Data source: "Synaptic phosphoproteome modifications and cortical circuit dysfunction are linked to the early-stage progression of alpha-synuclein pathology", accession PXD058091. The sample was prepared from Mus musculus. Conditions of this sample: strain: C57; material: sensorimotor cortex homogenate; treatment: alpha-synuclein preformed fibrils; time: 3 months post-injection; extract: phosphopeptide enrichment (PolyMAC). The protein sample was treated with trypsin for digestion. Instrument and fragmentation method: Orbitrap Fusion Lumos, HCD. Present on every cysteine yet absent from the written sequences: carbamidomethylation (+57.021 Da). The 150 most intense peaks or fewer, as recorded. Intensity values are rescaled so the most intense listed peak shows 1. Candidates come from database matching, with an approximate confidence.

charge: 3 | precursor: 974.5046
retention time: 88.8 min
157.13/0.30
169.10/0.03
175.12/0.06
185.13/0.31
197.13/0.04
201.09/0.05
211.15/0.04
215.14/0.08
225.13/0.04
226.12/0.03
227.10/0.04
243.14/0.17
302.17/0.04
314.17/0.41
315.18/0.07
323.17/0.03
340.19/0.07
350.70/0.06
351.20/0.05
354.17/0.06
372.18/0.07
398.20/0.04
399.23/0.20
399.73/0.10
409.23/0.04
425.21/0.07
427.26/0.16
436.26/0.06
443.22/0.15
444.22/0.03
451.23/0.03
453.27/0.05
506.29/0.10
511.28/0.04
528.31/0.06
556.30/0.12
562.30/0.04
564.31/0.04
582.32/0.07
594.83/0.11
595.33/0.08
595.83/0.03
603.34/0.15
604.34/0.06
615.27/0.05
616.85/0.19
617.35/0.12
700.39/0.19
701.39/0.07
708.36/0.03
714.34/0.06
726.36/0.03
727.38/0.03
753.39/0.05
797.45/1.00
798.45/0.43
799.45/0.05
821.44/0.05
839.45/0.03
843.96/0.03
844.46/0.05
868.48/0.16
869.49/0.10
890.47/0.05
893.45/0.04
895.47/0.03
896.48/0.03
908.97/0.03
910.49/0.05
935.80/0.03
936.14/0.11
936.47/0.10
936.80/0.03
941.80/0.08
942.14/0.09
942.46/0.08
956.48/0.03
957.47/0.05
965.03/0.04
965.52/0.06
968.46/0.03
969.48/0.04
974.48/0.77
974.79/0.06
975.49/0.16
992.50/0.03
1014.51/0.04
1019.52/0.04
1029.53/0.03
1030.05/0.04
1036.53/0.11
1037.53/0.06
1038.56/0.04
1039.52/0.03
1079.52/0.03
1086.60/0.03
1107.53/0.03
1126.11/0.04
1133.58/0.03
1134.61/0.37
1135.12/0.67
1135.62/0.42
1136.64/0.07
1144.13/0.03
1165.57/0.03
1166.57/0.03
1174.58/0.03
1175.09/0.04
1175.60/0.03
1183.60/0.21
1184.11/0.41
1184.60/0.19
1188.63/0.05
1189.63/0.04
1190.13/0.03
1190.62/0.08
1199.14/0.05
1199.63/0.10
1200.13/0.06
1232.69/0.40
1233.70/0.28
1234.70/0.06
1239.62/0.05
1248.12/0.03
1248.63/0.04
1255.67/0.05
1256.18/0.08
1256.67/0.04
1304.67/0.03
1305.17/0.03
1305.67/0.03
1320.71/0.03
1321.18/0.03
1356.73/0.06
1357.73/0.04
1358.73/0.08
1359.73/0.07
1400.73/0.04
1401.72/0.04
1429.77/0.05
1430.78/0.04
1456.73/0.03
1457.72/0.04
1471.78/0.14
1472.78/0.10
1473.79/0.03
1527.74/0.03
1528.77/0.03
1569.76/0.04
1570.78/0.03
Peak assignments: 797.45: y7, 1135.12: y23-H3PO4^2+i, 798.45: y7+i, 1135.62: y23-H3PO4^2+2i, 314.17: b3, 1184.11: y23^2+i, 1232.69: y12, 1134.61: y23-H3PO4^2, 185.13: b2, 157.13: a2, 1233.70: y12+i, 1183.60: y23^2, 399.23: y7^2, 616.85: y12^2, 1184.60: y23^2+2i, 700.39: y6, 243.14: int(LE), 427.26: b4, 868.48: y8, 603.34: y5, 617.35: y12^2+i, 556.30: b5, 1199.63: y24-H3PO4^2+i, 869.49: y8+i, 399.73: y7^2+i, 506.29: y4, 215.14: int(LE-CO), 1358.73: y14-H3PO4, 1256.18: y25-H3PO4^2+i, 372.18: int(ELE), 340.19: int(LEP), 582.32: int(PLELE), 1359.73: y14-H3PO4+i, 315.18: b3+i, 701.39: y6+i, 1200.13: y24-H3PO4^2+2i, 604.34: y5+i, 354.17: int(ELE-H2O), 1234.70: y12+2i, 350.70: y6^2, 175.12: y1, 528.31: a5, 436.26: int(PPGLA), 453.27: int(LEPL), 1199.14: y24-H3PO4^2, 1239.62: y24-NH3^2, 351.20: y6^2+i, 844.46: y18-H3PO4^2+i, 957.47: y19^2, 799.45: y7+2i, 1429.77: y15-H3PO4, 1255.67: y25-H3PO4^2, 1256.67: y25-H3PO4^2+2i, 225.13: int(LE-H2O), 211.15: int(PL), 409.23: y3, 965.03: y20-H3PO4^2, 511.28: y10-NH3^2, 227.10: int(EP), 302.17: y5^2, 1430.78: y15-H3PO4+i, 1248.12: y24^2, 1305.17: y25^2+i, 1305.67: y25^2+2i, 1527.74: y15, 169.10: int(AP), 843.96: y18-H3PO4^2, 895.47: b8, 1304.67: y25^2
Assignment: ALELEPLELEGSLAGS[Phospho]PPGLAPPPPPHR
Reliability: 0.98
Chemical formula: C129H206N33O42P
Calculated mass: 2920.4736 Da
Precursor error: +6.3 ppm
Bond coverage: 15 of 27
Protein's organism: Mus musculus
Observed mass: 2920.492 Da
Residues the ladder does not order: A1-L2, P6-E8, E10-L13, A14-S16, P17-L20, P26-H27